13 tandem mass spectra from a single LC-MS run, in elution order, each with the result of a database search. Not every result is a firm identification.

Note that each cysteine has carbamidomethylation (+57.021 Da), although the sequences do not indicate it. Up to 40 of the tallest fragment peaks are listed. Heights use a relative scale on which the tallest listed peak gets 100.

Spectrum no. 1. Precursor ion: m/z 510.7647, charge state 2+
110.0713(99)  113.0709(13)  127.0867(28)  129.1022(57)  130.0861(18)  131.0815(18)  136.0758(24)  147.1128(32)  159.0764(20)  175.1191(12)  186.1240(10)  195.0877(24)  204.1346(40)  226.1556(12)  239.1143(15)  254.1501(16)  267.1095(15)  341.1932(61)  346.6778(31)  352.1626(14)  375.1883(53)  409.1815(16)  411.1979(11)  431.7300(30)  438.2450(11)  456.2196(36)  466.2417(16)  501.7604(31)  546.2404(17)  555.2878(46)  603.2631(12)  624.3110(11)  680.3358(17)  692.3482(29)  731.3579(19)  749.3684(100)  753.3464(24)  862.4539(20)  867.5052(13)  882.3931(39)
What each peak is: no assignments
Proposed sequence: unknown

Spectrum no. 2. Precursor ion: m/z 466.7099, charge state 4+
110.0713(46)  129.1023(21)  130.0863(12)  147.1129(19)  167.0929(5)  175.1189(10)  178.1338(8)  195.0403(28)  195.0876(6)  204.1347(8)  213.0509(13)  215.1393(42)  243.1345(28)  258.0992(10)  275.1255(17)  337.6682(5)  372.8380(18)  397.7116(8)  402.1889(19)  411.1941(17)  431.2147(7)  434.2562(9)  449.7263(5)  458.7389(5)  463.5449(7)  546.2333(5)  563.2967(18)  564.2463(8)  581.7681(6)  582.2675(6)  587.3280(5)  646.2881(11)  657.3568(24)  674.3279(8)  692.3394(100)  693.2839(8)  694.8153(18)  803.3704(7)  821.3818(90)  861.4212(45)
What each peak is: H immonium 110.07, a(2) 167.09, y(1) 175.12, b(2) 195.09, y(11)(3+) 463.54, y(9)(2+) 581.77, y(9)(2+)+i 582.27, y(10)(2+) 646.29, y(11)(2+) 694.82
Proposed sequence: GHSGHPENERCDELAR
Reliability: 85%
Theoretical neutral mass: 1862.8078 Da
Order not fixed by the main ion series: G1-H2, S3-H5, N8-A15

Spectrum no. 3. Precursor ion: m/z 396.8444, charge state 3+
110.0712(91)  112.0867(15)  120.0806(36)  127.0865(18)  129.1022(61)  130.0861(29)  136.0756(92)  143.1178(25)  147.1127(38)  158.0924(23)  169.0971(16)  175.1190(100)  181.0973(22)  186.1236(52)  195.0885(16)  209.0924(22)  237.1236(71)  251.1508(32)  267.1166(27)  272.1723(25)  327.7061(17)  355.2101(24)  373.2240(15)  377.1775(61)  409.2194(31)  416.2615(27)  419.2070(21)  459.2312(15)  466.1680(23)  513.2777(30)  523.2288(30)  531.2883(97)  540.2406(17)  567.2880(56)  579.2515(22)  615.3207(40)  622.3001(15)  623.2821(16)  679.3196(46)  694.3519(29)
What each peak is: no assignments
Proposed sequence: no confident match

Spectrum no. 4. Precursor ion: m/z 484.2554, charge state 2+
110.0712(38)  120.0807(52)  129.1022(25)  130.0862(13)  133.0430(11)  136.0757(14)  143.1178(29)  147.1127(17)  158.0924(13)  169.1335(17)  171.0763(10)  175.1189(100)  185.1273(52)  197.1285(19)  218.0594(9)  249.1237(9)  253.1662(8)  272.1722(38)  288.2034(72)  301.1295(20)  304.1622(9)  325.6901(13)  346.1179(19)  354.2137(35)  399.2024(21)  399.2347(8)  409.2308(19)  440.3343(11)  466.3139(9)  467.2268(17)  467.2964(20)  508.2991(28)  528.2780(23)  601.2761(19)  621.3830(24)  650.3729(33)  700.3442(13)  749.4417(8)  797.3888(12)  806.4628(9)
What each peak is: H immonium 110.07, y(1)-H2O 129.10, y(1)-NH3 130.09, a(2) 143.12, y(1) 147.11, y(7)(2+) 399.20, y(5) 601.28, y(6) 700.34
Proposed sequence: GIPVDMHAK
Reliability: 90%
Theoretical neutral mass: 966.4957 Da
Order not fixed by the main ion series: G1-I2, D5-A8

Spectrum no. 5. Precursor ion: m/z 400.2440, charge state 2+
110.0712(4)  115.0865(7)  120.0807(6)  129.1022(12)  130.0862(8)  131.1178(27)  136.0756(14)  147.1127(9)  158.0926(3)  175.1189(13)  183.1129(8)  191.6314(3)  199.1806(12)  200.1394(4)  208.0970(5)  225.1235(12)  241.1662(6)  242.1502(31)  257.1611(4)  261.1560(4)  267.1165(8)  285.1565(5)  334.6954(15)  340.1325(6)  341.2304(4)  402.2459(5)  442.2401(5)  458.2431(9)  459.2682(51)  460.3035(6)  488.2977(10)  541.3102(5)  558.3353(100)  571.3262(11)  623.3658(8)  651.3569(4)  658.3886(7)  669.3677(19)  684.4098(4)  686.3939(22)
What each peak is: y(1)-NH3 158.09, y(1) 175.12, b(2)-NH3 225.12, b(2) 242.15, int QVG 285.16, y(4) 402.25, y(5)-NH3 442.24, y(5) 459.27, y(6)-NH3 541.31, y(6) 558.34, y(7)-NH3 669.37, y(7) 686.39
Proposed sequence: IQVGGGIR
Reliability: 95%
Theoretical neutral mass: 798.4712 Da
Order not fixed by the main ion series: G5-I7

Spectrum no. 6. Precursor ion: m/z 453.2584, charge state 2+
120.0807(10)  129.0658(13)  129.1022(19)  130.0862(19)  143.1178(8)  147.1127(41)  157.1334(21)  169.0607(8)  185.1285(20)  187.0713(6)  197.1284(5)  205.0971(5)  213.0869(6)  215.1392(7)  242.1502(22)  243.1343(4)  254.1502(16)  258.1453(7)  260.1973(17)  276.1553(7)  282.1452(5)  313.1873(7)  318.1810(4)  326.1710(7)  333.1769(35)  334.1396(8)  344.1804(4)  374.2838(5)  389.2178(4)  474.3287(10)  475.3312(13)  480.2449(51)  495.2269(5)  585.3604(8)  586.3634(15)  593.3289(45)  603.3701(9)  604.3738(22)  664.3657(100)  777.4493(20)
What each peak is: F immonium 120.08, b(2) 129.07, y(1)-H2O 129.10, y(1)-NH3 130.09, y(1) 147.11, int AI-CO 157.13, int GE-H2O 169.06, int AI 185.13, int GE 187.07, int FG 205.10, b(3) 242.15, y(2)-H2O 258.15, y(2) 276.16, b(4) 313.19, int LFG 318.18, y(3) 333.18, int FGE 334.14, int ALFG 389.22, y(4) 480.24, y(5) 593.33, y(6) 664.37, y(7) 777.45
Proposed sequence: GAIALFGEK
Reliability: 99%
Theoretical neutral mass: 904.5018 Da
Order not fixed by the main ion series: G1-A2

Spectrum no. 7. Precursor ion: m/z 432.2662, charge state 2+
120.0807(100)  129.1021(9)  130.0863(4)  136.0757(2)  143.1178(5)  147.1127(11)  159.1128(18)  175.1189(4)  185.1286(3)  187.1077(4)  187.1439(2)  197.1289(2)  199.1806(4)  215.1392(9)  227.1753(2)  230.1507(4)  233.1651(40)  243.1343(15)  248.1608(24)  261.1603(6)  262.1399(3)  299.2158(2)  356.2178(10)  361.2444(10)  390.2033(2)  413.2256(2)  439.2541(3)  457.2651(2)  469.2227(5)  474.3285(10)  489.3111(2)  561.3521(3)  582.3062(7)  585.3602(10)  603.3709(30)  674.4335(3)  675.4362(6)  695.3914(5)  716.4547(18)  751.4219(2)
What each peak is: F immonium 120.08, y(1)-H2O 129.10, y(1)-NH3 130.09, y(1) 147.11, int LT-CO 187.14, int LT-H2O 197.13, int LL-CO 199.18, int LT 215.14, int LL 227.18, y(2)-H2O 230.15, a(2) 233.17, int LE 243.13, y(2) 248.16, b(2) 261.16, int LEL 356.22, y(3) 361.24, b(3) 390.20, int ELLT 457.27, y(4) 474.33, y(5)-H2O 585.36, y(5) 603.37, y(6) 716.45
Proposed sequence: FLELLTK
Reliability: 95%
Theoretical neutral mass: 862.5164 Da
Order not fixed by the main ion series: none

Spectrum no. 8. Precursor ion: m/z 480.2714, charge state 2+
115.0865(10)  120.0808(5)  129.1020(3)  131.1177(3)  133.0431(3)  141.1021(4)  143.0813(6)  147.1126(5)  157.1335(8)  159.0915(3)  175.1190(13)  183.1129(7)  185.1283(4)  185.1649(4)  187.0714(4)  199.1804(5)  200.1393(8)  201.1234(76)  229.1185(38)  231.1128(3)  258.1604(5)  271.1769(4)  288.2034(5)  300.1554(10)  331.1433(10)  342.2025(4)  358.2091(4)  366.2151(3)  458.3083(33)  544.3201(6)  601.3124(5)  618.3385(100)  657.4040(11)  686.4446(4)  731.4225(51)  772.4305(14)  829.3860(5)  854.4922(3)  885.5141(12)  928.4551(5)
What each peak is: C(cam) immonium 133.04, y(1) 175.12, a(2) 201.12, b(2) 229.12, y(2)-NH3 271.18, y(2) 288.20, int ICG 331.14, b(3) 342.20, y(6)(2+) 366.22, y(4) 458.31, y(5)-NH3 601.31, y(5) 618.34, y(6) 731.42
Proposed sequence: DLICGLLR
Reliability: 85%
Theoretical neutral mass: 958.5270 Da
Order not fixed by the main ion series: D1-L2, G5-L6
Likely co-fragmented peptide: AALDALLDLGRPSK (3+), giving b(2) 143.08, y(1) 147.11, y(5) 544.32, y(6) 657.40, y(7) 772.43, y(8) 885.51

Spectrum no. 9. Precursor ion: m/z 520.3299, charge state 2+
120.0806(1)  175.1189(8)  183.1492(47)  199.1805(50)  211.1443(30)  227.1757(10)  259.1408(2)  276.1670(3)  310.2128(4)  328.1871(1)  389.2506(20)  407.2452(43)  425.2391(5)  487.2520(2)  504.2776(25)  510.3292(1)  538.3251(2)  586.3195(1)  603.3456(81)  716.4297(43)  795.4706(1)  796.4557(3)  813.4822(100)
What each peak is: y(1) 175.12, int IP-CO 183.15, a(2) 199.18, int IP 211.14, b(2) 227.18, y(2)-NH3 259.14, y(2) 276.17, int PLV 310.21, int LVD 328.19, y(3) 389.25, y(7)(2+) 407.25, int PLVD 425.24, y(4)-NH3 487.25, y(4) 504.28, int PLVDL 538.33, y(5)-NH3 586.32, y(5) 603.35, y(6) 716.43, y(7)-H2O 795.47, y(7)-NH3 796.46, y(7) 813.48
Proposed sequence: IIPLVDLTR
Reliability: 99%
Theoretical neutral mass: 1038.6437 Da
Order not fixed by the main ion series: none

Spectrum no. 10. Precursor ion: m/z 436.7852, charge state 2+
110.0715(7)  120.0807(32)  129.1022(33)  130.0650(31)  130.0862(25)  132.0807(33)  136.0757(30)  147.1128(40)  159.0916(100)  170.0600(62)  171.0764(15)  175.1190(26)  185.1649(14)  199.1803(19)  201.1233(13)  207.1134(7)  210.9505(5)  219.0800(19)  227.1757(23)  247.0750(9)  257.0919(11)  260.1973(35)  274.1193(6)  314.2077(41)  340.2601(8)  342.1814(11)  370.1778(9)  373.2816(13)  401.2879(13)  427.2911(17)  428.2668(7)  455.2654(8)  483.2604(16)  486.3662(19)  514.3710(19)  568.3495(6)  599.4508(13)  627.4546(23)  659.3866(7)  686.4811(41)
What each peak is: y(1)-H2O 129.10, y(1)-NH3 130.09, y(1) 147.11, W immonium 159.09, y(2) 260.20, b(2) 274.12, int SIL 314.21, int ILI 340.26, y(3) 373.28, int SILI 427.29, parent-NH3(2+) 428.27, y(4) 486.37, y(5) 599.45, y(6) 686.48
Proposed sequence: WSILIIK
Reliability: 99%
Theoretical neutral mass: 871.5531 Da
Order not fixed by the main ion series: none

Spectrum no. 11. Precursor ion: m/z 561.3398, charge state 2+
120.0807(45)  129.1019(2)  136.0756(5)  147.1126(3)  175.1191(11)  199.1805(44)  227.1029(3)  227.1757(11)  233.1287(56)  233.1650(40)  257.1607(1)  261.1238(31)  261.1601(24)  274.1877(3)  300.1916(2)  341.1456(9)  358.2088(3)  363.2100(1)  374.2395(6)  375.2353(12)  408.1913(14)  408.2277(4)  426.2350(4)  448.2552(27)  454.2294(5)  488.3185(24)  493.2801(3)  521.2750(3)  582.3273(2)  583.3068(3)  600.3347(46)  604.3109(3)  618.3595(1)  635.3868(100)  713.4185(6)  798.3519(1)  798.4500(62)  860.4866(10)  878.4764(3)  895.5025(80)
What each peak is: F immonium 120.08, Y immonium 136.08, y(1) 175.12, a(2) 199.18, b(2) 227.18, int PY-CO 233.13, y(2)-NH3 257.16, int PY 261.12, y(2) 274.19, y(3)-NH3 358.21, y(3) 375.24, int PYF 408.19, y(7)(2+) 448.26, y(4) 488.32, int LPYF 521.28, y(5)-NH3 618.36, y(5) 635.39, y(6) 798.45, y(7)-NH3 878.48, y(7) 895.50
Proposed sequence: LLPYFITVR
Reliability: 99%
Theoretical neutral mass: 1120.6645 Da
Order not fixed by the main ion series: none
Likely co-fragmented peptide: FLFIPENLK (2+), giving y(1) 147.11, b(2) 261.16, y(3) 374.24, b(3) 408.23, y(5) 600.33, y(6) 713.42, y(7) 860.49

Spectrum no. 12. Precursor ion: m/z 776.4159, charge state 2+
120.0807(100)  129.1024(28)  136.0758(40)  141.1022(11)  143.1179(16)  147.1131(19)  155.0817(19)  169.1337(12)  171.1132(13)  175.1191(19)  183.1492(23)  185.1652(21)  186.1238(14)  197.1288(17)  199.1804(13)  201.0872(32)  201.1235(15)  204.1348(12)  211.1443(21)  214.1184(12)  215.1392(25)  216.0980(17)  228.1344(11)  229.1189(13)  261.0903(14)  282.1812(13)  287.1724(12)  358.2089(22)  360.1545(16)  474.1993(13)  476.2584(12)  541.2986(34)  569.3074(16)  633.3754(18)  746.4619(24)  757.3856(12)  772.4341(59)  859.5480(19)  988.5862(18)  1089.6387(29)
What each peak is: F immonium 120.08, y(1) 175.12, y(5) 633.38, y(6) 746.46, y(7) 859.55, y(8) 988.59, y(9) 1089.64
Proposed sequence: GNSGFTELLLTMLR
Reliability: 90%
Theoretical neutral mass: 1550.8127 Da
Order not fixed by the main ion series: G1-F5, L10-L13

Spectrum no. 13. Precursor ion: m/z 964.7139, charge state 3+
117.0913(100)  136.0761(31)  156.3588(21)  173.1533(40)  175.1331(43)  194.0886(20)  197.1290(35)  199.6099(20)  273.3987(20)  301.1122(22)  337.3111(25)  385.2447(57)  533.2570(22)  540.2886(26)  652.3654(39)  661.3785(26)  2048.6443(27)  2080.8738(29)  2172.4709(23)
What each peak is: no assignments
Proposed sequence: none found

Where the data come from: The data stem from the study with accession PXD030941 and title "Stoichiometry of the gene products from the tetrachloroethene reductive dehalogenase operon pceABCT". Source organism: Dehalobacter restrictus. Cell-free extracts and soluble and membrane fractions from cultures grown on H2 with tetrachloroethene were analysed by discovery shotgun proteomics. These runs guided peptide selection for a targeted, heavy-peptide quantification. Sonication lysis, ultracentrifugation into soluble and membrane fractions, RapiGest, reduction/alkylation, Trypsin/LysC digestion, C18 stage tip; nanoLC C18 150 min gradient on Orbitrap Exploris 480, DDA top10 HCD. Digestion protease: trypsin. Acquisition: HCD on Orbitrap Exploris 480.